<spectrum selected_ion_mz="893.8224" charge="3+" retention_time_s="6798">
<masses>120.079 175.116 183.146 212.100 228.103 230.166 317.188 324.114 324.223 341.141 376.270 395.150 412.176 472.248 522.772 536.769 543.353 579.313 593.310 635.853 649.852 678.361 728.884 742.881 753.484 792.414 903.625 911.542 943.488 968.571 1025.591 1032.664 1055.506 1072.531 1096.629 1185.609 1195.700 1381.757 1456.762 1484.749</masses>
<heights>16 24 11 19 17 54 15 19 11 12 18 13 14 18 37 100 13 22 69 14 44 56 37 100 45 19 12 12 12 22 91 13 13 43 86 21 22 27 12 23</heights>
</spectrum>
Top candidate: [TMT6plex]-GREELEELLGEVAGGGTPLLIAAR
P(correct): 99%
Modifications: a TMT 6/10/11-plex tag on the N-terminus
Elemental formula: C114[13C]4H200N31[15N]O38
Monoisotopic mass: 2678.4806 Da
Error: -13.1 ppm
Cleavages seen: 13 of 23
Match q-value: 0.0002
Observed mass: 2678.445 Da
Residues whose order the peaks leave open: G1-E6, G15-T17, P18-L19
Matched peaks:
m/z 175.116: y1
m/z 230.166: intact tag
m/z 317.188: y3
m/z 324.223: PLL internal
m/z 472.248: b6 2+
m/z 536.769: b7 2+
m/z 543.353: y5
m/z 593.310: b8 2+
m/z 649.852: b9 2+
m/z 678.361: b10 2+
m/z 742.881: b11 2+
m/z 753.484: y7
m/z 792.414: b12 2+
m/z 943.488: b6
m/z 968.571: y10
m/z 1025.591: y11
m/z 1055.506: b7-NH3
m/z 1072.531: b7
m/z 1096.629: y12
m/z 1185.609: b8
m/z 1195.700: y13
m/z 1381.757: y15
m/z 1456.762: a11
m/z 1484.749: b11

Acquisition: organism=Mus musculus. Experimental condition: run type: fraction series; material: striatum; mixed conditions: vehicle + L-dopa and sitagliptin + L-dopa; fraction: fraction 07. Proteins were cut into peptides with trypsin. Acquisition details: instrument Orbitrap Exploris 240, fragmentation HCD.